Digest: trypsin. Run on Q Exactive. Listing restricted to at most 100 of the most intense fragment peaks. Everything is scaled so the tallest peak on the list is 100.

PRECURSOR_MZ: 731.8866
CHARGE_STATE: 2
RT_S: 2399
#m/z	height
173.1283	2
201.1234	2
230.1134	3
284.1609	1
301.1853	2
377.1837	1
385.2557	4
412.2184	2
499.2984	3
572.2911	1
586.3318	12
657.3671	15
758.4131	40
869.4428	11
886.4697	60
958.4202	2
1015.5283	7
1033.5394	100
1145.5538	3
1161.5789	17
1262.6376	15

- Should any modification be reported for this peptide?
  No modifications to list.

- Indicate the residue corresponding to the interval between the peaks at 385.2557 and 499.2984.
  It works out to 114.0427, which fits asparagine (N) (residue mass 114.0429).

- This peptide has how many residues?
  Residues: 13.

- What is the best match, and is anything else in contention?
  SLTQFQTASNPLR (0.99)

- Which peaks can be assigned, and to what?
  173.1283 a2 | 201.1234 b2 | 230.1134 internal-TQ | 284.1609 b3-H2O | 377.1837 internal-TQF | 385.2557 y3 | 412.2184 b4-H2O | 499.2984 y4 | 572.2911 y10-H2O 2+ | 586.3318 y5 | 657.3671 y6 | 758.4131 y7 | 869.4428 y8-NH3 | 886.4697 y8 | 1015.5283 y9-H2O | 1033.5394 y9 | 1262.6376 y11